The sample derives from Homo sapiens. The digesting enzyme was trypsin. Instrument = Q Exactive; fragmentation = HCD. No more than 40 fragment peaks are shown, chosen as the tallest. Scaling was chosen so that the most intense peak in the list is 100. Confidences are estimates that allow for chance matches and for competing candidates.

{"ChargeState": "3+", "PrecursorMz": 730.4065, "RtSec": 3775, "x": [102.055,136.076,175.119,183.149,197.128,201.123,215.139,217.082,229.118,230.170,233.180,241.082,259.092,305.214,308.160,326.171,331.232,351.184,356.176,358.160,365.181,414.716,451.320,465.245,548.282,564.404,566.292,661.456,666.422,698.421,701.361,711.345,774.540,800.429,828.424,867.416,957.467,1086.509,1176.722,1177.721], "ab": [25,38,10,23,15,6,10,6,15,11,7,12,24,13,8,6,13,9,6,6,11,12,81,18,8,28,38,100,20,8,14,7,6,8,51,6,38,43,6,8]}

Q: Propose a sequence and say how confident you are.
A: [TMTpro]-C[Carbamidomethyl]TYVEEITDLPIK[TMTpro] 0.99

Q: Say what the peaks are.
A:
* 661.456 = y3
* 451.320 = y1
* 828.424 = b4
* 1086.509 = b6
* 957.467 = b5
* 566.292 = b2
* 136.076 = immonium Y
* 564.404 = y2
* 102.055 = immonium E
* 259.092 = int. EE
* 465.245 = b1
* 229.118 = int. VE
* 197.128 = int. IT-H2O
* 701.361 = a3
* 331.232 = y3^2
* 305.214 = intact tag
* 241.082 = int. EE-H2O
* 215.139 = int. IT
* 800.429 = a4
* 548.282 = b2-H2O
* 711.345 = b3-H2O
* 326.171 = int. DLP
* 217.082 = int. TD
* 358.160 = int. VEE
* 774.540 = y4
* 201.123 = int. VE-CO

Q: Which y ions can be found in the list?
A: y1, y2, y3 and y4.